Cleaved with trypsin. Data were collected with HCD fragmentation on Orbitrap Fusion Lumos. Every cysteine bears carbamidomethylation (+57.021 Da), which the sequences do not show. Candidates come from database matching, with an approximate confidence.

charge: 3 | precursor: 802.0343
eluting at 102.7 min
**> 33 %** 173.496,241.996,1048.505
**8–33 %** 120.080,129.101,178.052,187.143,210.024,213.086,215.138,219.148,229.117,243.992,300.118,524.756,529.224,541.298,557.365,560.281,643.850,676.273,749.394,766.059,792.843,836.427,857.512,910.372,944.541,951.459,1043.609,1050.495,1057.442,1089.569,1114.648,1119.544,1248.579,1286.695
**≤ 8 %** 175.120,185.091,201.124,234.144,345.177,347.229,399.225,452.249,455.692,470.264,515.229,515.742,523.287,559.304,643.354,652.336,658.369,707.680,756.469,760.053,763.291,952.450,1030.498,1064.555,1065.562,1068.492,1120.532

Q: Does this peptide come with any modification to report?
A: Modifications to report: none.

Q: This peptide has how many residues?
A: It contains 22 residues.

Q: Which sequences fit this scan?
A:
- SCDKGQSFFVEAPDSPATAAYR | firm, 99%

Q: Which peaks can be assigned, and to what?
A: {"120.08": "imm F", "175.12": "y1", "185.09": "int. SP", "201.12": "int. VE-CO", "213.09": "int. PD", "229.12": "int. VE", "300.12": "int. PDS", "455.69": "b8^2", "524.76": "y10^2", "529.22": "b9^2", "652.34": "y6", "676.27": "b6", "749.39": "y7", "836.43": "y8", "910.37": "b8", "951.46": "y9", "1030.50": "y10-H2O", "1048.51": "y10", "1057.44": "b9", "1119.54": "y11", "1248.58": "y12"}
Probable second peptide in the scan: TLTTAAVSTAQPILSK (2+), giving b2 215.14, y2 234.14, y3 347.23, y5 557.37, y8 857.51, y9 944.54, y10 1043.61, y11 1114.65